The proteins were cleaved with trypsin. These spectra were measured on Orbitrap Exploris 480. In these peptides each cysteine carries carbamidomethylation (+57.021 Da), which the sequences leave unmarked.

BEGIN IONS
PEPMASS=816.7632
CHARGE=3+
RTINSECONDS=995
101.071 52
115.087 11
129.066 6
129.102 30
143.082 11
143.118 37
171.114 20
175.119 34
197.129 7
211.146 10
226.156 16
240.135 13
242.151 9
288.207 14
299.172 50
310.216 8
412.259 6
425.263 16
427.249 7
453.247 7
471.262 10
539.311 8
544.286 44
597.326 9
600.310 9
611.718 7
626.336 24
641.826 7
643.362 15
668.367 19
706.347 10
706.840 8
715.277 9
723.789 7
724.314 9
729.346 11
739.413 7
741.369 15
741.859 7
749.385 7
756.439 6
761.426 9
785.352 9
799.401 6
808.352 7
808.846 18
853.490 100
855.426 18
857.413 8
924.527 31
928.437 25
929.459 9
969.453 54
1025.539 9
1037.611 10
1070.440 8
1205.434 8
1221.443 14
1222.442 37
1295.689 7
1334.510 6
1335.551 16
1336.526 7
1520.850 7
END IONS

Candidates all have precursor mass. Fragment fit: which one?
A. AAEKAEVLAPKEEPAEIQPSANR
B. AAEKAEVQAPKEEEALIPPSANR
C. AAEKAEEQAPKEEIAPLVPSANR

Candidate C, AAEKAEEQAPKEEIAPLVPSANR.

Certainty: very strong
Fragment matches: Q immonium 101.071; a2 115.087; b2 143.082; y1 175.119; internal-PLV 310.216; y8²⁺ 427.249; b5-H2O 453.247; b5 471.262; y5 544.286; internal-PKEEI 597.326; b6 600.310; y6-NH3 626.336; b12²⁺ 641.826; y6 643.362; internal-PKEEIA 668.367; b13²⁺ 706.347; b7 729.346; y7-NH3 739.413; y7 756.439; y8 853.490; b8 857.413; y9 924.527; b9 928.437; y10 1037.611; y12 1295.689; y14 1520.850